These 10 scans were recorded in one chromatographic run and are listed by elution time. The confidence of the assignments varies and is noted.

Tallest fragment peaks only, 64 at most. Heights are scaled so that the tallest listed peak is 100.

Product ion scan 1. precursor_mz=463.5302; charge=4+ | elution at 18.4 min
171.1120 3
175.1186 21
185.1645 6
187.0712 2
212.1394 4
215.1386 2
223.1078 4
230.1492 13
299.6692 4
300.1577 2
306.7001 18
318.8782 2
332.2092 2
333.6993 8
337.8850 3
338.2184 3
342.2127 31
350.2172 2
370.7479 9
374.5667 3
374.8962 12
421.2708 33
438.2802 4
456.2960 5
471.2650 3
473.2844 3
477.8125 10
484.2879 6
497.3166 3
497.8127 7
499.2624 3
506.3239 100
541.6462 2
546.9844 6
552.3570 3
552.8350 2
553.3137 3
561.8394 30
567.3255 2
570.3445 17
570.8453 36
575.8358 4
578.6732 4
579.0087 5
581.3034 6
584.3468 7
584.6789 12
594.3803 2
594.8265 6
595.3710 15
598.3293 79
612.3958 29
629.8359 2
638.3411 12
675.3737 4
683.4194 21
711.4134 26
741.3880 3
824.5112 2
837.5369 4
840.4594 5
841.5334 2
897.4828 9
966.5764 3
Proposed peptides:
* VLRDNIQ(deam)GITKPAIRR - near certain, 98%
Modified residues: deamidation on Q7
Theoretical neutral mass: 1850.0850 Da
Backbone bonds with an ion: 11 of 15
Order not fixed by the main ion series: R3-D4, P12-R15
Fragment ions: y9(2+) 506.3239 | b5 598.3293 | y10(2+) 570.8453 | y7(2+) 421.2708 | y10-18(2+) 561.8394 | y5 612.3958 | b6 711.4134 | y1 175.1186 | a6 683.4194 | y5(2+) 306.7001 | y5-17 595.3710 | internal TK 230.1492 | y15(3+) 584.6789 | y8(2+) 477.8125 | b8 897.4828 | y6(2+) 370.7479 | y9-17(2+) 497.8127 | b5-17 581.3034 | y14(3+) 546.9844 | a2 185.1645 | b4 484.2879 | b7 840.4594 | a4 456.2960 | internal TK-18 212.1394 | internal PAIR 438.2802 | b5(2+) 299.6692 | internal LRDN 499.2624 | y9(3+)+i 338.2184 | internal GI 171.1120 | y9(3+) 337.8850 | y9-18(2+) 497.3166 | y7-17 824.5112 | y7 841.5334 | internal IT 215.1386 | internal Q(deam)G 187.0712 | y8(3+) 318.8782 | internal IQ(deam)G 300.1577

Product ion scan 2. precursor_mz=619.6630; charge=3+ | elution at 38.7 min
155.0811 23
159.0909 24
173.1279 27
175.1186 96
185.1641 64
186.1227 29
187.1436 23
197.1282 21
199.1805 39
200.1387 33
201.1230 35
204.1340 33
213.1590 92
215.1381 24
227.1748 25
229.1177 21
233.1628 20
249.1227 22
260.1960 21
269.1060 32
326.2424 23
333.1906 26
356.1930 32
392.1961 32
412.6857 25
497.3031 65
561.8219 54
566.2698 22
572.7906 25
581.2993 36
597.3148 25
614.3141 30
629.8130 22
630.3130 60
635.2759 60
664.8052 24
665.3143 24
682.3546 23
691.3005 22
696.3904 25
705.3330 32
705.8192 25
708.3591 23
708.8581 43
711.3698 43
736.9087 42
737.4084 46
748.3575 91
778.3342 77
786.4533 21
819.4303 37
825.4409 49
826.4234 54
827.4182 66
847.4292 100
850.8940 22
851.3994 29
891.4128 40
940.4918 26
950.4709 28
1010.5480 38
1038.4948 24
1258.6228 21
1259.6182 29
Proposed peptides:
* ARYDEIVK(cam)EVSSYLK - likely, 75%
Fragment ions: b7 847.4292 | b6 748.3575 | b5 635.2759 | y7 825.4409 | b12-18(2+) 708.8581 | y8 1010.5480 | a7 819.4303 | b9(2+) 581.2993 | y6 696.3904 | y2 260.1960

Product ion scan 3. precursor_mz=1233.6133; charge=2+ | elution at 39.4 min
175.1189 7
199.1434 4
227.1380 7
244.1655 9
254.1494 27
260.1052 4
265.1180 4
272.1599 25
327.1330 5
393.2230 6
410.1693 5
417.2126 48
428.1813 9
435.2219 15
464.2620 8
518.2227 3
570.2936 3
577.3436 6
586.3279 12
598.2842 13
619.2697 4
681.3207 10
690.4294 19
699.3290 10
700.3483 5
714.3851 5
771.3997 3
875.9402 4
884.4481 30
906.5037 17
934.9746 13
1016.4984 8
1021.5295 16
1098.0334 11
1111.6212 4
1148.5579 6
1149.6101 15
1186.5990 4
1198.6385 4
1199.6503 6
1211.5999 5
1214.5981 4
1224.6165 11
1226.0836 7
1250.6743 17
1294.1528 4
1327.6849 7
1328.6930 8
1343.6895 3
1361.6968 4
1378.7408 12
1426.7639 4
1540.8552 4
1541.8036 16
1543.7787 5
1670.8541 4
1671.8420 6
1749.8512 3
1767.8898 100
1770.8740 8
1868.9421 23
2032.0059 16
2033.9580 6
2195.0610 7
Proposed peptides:
* (cam)-LTYYTPEYQTKDTDILAAFR - very likely, 85%
Modified residues: carbamidomethylation on the N-terminus
Theoretical neutral mass: 2465.2115 Da
Backbone bonds with an ion: 17 of 19
Order not fixed by the main ion series: T13-D14, A18-F19
Fragment ions: y15 1767.8898 | b3-18 417.2126 | y15(2+) 884.4481 | b2-18 254.1494 | b2 272.1599 | y16 1868.9421 | y6 690.4294 | y8 906.5037 | y11 1250.6743 | y17 2032.0059 | y13 1541.8036 | y9 1021.5295 | b3 435.2219 | y10 1149.6101 | b4 598.2842 | y16(2+) 934.9746 | y12 1378.7408 | y18(2+) 1098.0334 | p-18(2+) 1224.6165 | b5-18 681.3207 | b5 699.3290 | internal TYY 428.1813 | a2 244.1655 | y17(2+) 1016.4984 | y4 464.2620 | y18 2195.0610 | y1 175.1189 | y3 393.2230 | y19(2+) 1148.5579 | y5 577.3436 | internal TYY-18 410.1693 | internal YY 327.1330 | internal TY 265.1180 | y12-17 1361.6968 | y14 1670.8541 | internal PEYQT 619.2697 | y15-17(2+) 875.9402 | y13(2+) 771.3997 | a4 570.2936 | internal PEYQ 518.2227

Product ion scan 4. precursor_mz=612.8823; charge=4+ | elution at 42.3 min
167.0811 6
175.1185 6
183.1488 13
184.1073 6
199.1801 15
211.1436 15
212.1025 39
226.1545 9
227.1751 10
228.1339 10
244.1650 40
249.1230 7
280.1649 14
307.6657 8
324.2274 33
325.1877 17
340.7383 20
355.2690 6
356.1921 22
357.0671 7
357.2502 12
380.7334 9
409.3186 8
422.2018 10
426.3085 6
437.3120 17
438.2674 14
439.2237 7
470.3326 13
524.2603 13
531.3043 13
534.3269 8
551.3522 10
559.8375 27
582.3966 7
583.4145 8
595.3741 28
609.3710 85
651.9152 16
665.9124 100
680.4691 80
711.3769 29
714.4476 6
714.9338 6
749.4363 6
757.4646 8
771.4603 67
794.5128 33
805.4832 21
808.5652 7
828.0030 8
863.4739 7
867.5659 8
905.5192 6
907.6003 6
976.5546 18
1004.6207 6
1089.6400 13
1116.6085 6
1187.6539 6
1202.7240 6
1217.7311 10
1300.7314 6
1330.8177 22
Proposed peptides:
* KLLAGVTIAHGGVLPNINPILLPK - near certain, 99%
Modified residues: none
Theoretical neutral mass: 2447.4992 Da
Backbone bonds with an ion: 15 of 23
Order not fixed by the main ion series: K1-L3, G5-V6, T7-A9, P15-N16, P23-K24
Fragment ions: b14(2+) 665.9124 | b13(2+) 609.3710 | y6 680.4691 | b16(2+) 771.4603 | y2 244.1650 | internal PN 212.1025 | internal PIL 324.2274 | y7 794.5128 | b12(2+) 559.8375 | b14 1330.8177 | y6(2+) 340.7383 | internal LPN 325.1877 | internal PILL 437.3120 | internal LP 211.1436 | internal LL-28 199.1801 | internal LPNI 438.2674 | y4 470.3326 | internal LP-28 183.1488 | y3 357.2502 | b13 1217.7311 | internal LL 227.1751 | internal NI 228.1339 | y2-18 226.1545 | b9 867.5659 | y5 583.4145 | b17(2+) 828.0030 | b6 582.3966 | b3 355.2690 | b10 1004.6207 | b4 426.3085 | internal PN-28 184.1073 | y8 907.6003

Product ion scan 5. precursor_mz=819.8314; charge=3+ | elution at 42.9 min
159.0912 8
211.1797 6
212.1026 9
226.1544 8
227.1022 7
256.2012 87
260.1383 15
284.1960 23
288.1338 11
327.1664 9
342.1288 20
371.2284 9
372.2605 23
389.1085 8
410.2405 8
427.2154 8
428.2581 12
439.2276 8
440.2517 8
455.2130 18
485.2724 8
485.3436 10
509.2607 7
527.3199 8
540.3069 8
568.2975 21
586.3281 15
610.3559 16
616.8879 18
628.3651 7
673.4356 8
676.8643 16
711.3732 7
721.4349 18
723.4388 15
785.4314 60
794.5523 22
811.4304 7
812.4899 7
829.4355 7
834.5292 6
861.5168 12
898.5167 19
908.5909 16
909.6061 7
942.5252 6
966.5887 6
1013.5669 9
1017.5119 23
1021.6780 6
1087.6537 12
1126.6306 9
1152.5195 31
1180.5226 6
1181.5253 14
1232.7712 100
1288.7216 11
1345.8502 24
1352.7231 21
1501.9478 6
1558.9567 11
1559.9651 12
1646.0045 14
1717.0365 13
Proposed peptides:
* (cam)-LLSGVTIASGGVLPNINPVLLPKK - likely, 70%
Fragment ions: y11 1232.7712 | a2 256.2012 | y12 1345.8502 | y3 372.2605 | b2 284.1960 | y7 794.5523 | y11(2+) 616.8879 | y8 908.5909 | b6-18 610.3559 | b7-18 723.4388 | y16 1646.0045 | y17 1717.0365 | b4 428.2581 | y22(2+) 1087.6537 | y15+i 1559.9651 | y15 1558.9567 | y4 485.3436 | internal PN 212.1026 | b3 371.2284 | b11 1013.5669 | y12(2+) 673.4356 | b4-18 410.2405 | internal PK 226.1544 | internal PNIN 439.2276 | b5 527.3199 | b6 628.3651 | b8 812.4899 | y14 1501.9478 | y9 1021.6780

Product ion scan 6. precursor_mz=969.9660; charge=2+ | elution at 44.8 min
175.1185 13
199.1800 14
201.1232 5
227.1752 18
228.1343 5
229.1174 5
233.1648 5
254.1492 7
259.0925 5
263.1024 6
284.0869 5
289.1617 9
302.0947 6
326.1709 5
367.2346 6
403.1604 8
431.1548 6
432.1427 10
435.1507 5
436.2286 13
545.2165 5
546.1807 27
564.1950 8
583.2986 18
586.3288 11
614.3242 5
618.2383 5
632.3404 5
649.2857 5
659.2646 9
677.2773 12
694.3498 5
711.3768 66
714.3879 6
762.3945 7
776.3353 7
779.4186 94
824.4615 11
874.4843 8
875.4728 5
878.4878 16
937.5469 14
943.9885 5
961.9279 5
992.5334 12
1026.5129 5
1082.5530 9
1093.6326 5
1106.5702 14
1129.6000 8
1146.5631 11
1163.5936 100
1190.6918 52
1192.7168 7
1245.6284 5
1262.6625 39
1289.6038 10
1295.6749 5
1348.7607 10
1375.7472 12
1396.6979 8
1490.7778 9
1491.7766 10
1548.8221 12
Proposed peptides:
* EGN(deam)FDLVGNNVPVFFNR - very likely, 95%
Modified residues: deamidation on N3
Theoretical neutral mass: 1937.9272 Da
Backbone bonds with an ion: 13 of 16
Order not fixed by the main ion series: E1-N3, P12-V13
Fragment ions: y10 1163.5936 | y6 779.4186 | y11 1262.6625 | b5-18 546.1807 | y4 583.2986 | y7 878.4878 | y9 1106.5702 | y3 436.2286 | y1 175.1185 | y8 992.5334 | b6 677.2773 | y12 1375.7472 | y10-17 1146.5631 | y13+i 1491.7766 | b4-17 432.1427 | b6-18 659.2646 | y2 289.1617 | y13 1490.7778 | b5 564.1950 | y6-17 762.3945 | b3 302.0947 | internal N(deam)F 263.1024 | b4-18 431.1548 | internal DL 229.1174 | internal DL-28 201.1232 | b3-18 284.0869 | y11-17 1245.6284 | a6 649.2857 | internal GN(deam)FD 435.1507

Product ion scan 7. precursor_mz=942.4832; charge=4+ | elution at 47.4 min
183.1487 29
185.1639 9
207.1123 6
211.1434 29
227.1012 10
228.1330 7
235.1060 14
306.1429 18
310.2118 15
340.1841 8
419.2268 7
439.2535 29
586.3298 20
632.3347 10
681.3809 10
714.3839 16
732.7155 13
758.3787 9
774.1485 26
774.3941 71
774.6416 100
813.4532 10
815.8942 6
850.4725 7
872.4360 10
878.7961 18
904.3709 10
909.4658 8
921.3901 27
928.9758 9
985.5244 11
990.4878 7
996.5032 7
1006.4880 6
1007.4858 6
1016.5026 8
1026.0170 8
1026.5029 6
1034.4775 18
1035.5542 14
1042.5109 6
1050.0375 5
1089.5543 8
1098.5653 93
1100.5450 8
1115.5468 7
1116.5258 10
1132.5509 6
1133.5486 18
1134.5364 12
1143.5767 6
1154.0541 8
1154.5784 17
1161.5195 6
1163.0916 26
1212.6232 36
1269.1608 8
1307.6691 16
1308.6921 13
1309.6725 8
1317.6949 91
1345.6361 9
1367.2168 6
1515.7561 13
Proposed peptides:
* YAAISQDN(deam)GLVPIVEPEILLDGEHNIDRTFEVAK - likely, 70%
* YAAISQ(deam)DNGLVPIVEPEILLDGEHNIDRTFEVAK - long shot, 25%
These differ only in where the modification sits.
Fragment ions (first sequence): y19(2+) 1098.5653 | y23(2+) 1317.6949 | y21(2+) 1212.6232 | internal PIVE 439.2535 | internal PI 211.1434 | internal PI-28 183.1487 | b9 921.3901 | y20(2+) 1163.0916 | b3 306.1429 | y23(3+) 878.7961 | b11 1133.5486 | b10 1034.4775 | y31(3+) 1154.5784 | internal LVP 310.2118 | b2 235.1060 | y19(3+) 732.7155 | y23-18(2+) 1308.6921 | y13 1515.7561 | y17(2+) 985.5244 | y15(2+) 872.4360 | b9-17 904.3709 | internal EP 227.1012 | b11-17 1116.5258 | internal PEILLD 681.3809 | y16(2+) 928.9758 | y13(2+) 758.3787 | internal PEI 340.1841 | y22(2+) 1269.1608 | y19-18(2+) 1089.5543 | internal NI 228.1330 | b4 419.2268 | b11-18 1115.5468 | y7 850.4725 | a2 207.1123 | y24(2+) 1367.2168 | a10+i 1007.4858 | y14(2+) 815.8942 | a10 1006.4880 | y18(2+) 1050.0375

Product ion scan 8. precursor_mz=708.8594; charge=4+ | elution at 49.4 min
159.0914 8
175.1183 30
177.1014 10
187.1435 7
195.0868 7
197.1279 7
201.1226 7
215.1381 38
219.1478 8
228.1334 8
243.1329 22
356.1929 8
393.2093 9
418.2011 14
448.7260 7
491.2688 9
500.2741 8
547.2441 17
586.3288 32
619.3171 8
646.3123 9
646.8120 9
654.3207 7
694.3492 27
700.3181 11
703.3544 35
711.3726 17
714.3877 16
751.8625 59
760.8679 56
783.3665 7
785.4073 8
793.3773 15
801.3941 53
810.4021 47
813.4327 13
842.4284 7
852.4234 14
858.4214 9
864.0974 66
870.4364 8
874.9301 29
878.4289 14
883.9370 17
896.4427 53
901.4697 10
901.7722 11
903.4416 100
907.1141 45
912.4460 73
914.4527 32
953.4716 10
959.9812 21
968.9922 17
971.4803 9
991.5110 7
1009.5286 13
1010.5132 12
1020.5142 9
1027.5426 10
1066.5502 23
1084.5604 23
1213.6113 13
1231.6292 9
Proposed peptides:
* LEGERDIT(-h2o)LGFVDLLRDDFVEQDR - toss-up, 45%
* LEGERDITLGFVD(-h2o)LLRDDFVEQDR - long shot, 30%
* LEGERD(-h2o)ITLGFVDLLRDDFVEQDR - long shot, 5%
These differ only in where the modification sits.
Fragment ions (first sequence): y15-18(2+) 903.4416 | y15(2+) 912.4460 | y22(3+) 864.0974 | y12-18(2+) 751.8625 | y12(2+) 760.8679 | y13-18(2+) 801.3941 | b8 896.4427 | y13(2+) 810.4021 | y23(3+) 907.1141 | a2 215.1381 | y11(2+) 703.3544 | y1 175.1183 | y14-18(2+) 874.9301 | y11-18(2+) 694.3492 | b10 1066.5502 | b2 243.1329 | y16-18(2+) 959.9812 | y4 547.2441 | y16(2+) 968.9922 | y14(2+) 883.9370 | y6 793.3773 | y3 418.2011 | b8-18 878.4289 | b11 1213.6113 | b9 1009.5286 | y17(2+) 1010.5132 | b6 700.3181 | b18(2+) 1020.5142 | y10(2+) 646.8120 | y5 646.3123 | b9-18 991.5110 | internal IT(-h2o) 197.1279 | b8(2+) 448.7260

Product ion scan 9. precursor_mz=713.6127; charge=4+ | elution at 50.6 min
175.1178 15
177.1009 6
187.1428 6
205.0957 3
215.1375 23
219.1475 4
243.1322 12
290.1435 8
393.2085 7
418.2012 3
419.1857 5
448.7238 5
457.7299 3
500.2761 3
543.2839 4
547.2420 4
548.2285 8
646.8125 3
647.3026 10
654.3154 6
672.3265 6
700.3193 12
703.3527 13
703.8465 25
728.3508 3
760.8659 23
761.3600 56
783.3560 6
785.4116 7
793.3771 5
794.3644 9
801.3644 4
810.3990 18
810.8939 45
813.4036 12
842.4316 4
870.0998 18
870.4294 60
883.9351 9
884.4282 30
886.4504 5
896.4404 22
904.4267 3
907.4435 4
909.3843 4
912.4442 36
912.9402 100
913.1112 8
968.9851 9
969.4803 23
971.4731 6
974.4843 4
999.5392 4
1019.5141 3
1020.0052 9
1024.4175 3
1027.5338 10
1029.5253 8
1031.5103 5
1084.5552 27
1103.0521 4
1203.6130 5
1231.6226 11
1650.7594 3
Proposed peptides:
* LEGERDITLGFVDLLRDDFVEQ(deam)DR - very likely, 90%
* LEGERDITLGFVDLLRDDFVEQDR isolated at M+1 - long shot, 5%
A deamidated peptide is hard to tell from a heavier isotope of the unmodified one.
Modified residues: deamidation on Q22
Theoretical neutral mass: 2850.4036 Da
Backbone bonds with an ion: 17 of 23
Order not fixed by the main ion series: L1-E2, G3-D6, L14-R16
Fragment ions (first sequence): y15(2+) 912.9402 | y22(3+) 870.4294 | y12(2+) 761.3600 | y13(2+) 810.8939 | y14(2+) 884.4282 | b10 1084.5552 | y11(2+) 703.8465 | y16(2+) 969.4803 | a2 215.1375 | b8-18 896.4404 | y1 175.1178 | b7 813.4036 | b2 243.1322 | b6 700.3193 | b11 1231.6226 | y5 647.3026 | b9 1027.5338 | y17(2+) 1020.0052 | y6 794.3644 | b18(2+) 1029.5253 | y2 290.1435 | y4 548.2285 | a7 785.4116 | a6 672.3265 | internal GF-28 177.1009 | b8-18(2+) 448.7238 | y3 419.1857 | a9 999.5392 | b19(2+) 1103.0521 | y7 909.3843 | b8(2+) 457.7299 | internal GF 205.0957 | y8 1024.4175 | y15-17(2+) 904.4267

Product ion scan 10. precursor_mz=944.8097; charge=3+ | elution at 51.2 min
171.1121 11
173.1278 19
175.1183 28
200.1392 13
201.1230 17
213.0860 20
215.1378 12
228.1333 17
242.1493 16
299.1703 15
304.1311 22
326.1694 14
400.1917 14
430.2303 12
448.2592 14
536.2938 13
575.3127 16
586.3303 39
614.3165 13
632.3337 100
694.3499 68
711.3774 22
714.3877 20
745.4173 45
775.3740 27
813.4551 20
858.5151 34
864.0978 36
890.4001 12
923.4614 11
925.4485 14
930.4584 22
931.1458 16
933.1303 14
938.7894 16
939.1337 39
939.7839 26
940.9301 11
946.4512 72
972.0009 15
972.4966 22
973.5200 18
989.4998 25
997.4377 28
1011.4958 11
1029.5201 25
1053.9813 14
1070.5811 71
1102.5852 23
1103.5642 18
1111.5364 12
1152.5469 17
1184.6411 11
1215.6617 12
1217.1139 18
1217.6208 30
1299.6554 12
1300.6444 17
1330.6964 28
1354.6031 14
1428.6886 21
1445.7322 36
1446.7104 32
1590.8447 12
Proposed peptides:
* LEGERDITLGFVDLLRDDFVEQD(-h2o)R - toss-up, 40%
Fragment ions: y11(2+) 694.3499 | p-17(3+) 939.1337 | y22(3+) 864.0978 | b13 1445.7322 | b21(2+)+i 1217.6208 | y1 175.1183 | b12 1330.6964 | y6 775.3740 | b18(2+) 1029.5201 | b17(2+)+i 972.4966 | b13-17 1428.6886 | b21(2+) 1217.1139 | p-18(3+) 938.7894 | b17(2+) 972.0009 | y3 400.1917 | a2 215.1378 | y7 890.4001

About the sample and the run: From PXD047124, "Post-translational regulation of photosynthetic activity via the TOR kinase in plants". The sample was prepared from Nicotiana benthamiana. Sample conditions: material: leaf; treatment: vehicle (DMSO). The digestion used trypsin. Data were collected with HCD fragmentation on Q Exactive.